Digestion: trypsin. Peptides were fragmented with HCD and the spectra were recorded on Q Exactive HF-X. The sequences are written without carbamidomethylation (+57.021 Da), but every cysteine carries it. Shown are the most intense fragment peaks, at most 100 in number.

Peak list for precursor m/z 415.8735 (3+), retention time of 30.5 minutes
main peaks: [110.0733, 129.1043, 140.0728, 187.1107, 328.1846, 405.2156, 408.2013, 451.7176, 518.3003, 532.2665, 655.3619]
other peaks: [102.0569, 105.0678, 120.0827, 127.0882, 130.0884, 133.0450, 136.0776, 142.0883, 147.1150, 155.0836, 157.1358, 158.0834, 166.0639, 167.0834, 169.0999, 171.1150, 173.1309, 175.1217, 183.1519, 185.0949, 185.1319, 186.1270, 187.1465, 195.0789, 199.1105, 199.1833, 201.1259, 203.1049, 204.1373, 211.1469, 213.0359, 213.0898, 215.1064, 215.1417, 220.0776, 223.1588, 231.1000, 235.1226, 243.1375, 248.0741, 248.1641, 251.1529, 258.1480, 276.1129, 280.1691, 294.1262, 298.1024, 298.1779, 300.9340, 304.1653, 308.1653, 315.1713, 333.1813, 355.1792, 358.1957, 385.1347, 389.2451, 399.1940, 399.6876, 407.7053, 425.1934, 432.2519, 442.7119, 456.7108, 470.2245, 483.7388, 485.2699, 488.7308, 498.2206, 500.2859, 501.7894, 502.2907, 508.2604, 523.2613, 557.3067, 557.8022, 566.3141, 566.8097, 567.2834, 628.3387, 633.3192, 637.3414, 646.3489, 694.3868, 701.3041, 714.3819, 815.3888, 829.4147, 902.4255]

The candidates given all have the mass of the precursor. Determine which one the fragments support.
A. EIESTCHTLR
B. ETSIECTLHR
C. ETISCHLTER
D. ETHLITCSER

The peptide is ETISCHLTER (C). Matching b and y ions: 3 for A, 5 for B, 12 for C and 5 for D.

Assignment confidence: secure
Explained peaks: 102.0569 a1; 110.0733 imm H; 133.0450 imm C(cam); 173.1309 internal-IS-CO; 175.1217 y1; 187.1465 internal-TI-CO; 201.1259 internal-IS; 203.1049 a2; 213.0898 b2-H2O; 215.1417 internal-TI; 220.0776 internal-SC-CO; 223.1588 internal-HL-CO; 231.1000 b2; 248.0741 internal-SC; 251.1529 internal-HL; 298.1024 internal-CH; 304.1653 y2; 328.1846 y5++; 385.1347 internal-SCH; 399.1940 y6-H2O++; 399.6876 y6-NH3++; 405.2156 y3; 408.2013 y6++; 442.7119 y7-H2O++; 451.7176 y7++; 498.2206 internal-ISCH; 500.2859 y4-H2O; 508.2604 y8++; 518.3003 y4; 655.3619 y5; 815.3888 y6; 902.4255 y7